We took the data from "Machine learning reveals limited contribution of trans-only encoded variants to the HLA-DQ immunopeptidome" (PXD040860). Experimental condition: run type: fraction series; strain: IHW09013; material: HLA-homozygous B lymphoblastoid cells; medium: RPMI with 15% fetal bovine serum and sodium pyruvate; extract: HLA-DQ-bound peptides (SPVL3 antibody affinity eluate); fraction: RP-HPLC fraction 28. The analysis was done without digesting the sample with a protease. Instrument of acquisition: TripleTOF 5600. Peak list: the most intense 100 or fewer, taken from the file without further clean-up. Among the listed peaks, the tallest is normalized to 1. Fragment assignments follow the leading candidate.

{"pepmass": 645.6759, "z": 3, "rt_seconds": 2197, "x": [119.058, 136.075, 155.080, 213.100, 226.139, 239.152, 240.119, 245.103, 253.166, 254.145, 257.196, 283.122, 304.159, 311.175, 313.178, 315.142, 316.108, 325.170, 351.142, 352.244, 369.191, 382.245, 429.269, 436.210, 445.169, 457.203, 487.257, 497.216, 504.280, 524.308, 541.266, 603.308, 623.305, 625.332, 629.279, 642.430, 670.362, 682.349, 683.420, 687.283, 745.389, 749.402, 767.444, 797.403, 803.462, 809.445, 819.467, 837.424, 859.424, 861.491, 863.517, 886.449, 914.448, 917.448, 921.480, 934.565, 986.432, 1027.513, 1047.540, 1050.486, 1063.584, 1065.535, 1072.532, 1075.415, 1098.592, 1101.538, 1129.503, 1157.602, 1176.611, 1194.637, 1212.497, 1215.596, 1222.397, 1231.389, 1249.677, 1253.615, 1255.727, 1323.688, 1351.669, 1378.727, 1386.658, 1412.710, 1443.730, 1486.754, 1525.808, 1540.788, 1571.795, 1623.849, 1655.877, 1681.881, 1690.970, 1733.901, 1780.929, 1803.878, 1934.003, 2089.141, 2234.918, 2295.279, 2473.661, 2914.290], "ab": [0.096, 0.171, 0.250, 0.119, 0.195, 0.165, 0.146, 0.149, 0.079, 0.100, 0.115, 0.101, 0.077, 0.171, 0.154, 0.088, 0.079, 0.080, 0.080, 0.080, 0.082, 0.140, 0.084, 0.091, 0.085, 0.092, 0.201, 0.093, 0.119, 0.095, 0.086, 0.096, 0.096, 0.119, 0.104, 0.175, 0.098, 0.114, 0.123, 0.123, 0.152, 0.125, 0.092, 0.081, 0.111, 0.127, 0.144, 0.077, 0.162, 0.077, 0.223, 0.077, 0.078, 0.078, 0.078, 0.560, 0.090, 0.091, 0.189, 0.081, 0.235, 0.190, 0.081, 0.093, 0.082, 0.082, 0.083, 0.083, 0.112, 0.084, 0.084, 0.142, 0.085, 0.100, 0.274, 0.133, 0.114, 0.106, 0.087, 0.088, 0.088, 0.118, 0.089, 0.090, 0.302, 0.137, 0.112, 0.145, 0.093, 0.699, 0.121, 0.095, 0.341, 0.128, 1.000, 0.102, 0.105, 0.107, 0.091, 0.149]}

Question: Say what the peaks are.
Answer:
155.080  b2
254.145  b3
311.175  b4
445.169  EWE internal
625.332  y11²⁺
863.517  y8
934.565  y9
1063.584  y10
1072.532  b10
1249.677  y11
1378.727  y12
1486.754  b14-NH3
1525.808  y13
1681.881  y15
1780.929  y16
1803.878  b17

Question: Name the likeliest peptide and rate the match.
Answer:
1) GPVGVFEWEAFARGTKAL (confidence 99%)

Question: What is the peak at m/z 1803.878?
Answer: The identity of the m/z 1803.878 peak is b17: the first 17 residues (GPVGVFEWEAFARGTKA), charge 1+.

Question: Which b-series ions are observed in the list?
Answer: b2, b3, b4, b10 and b17.

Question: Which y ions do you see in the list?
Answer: y8, y9, y10, y11, y12, y13, y15 and y16.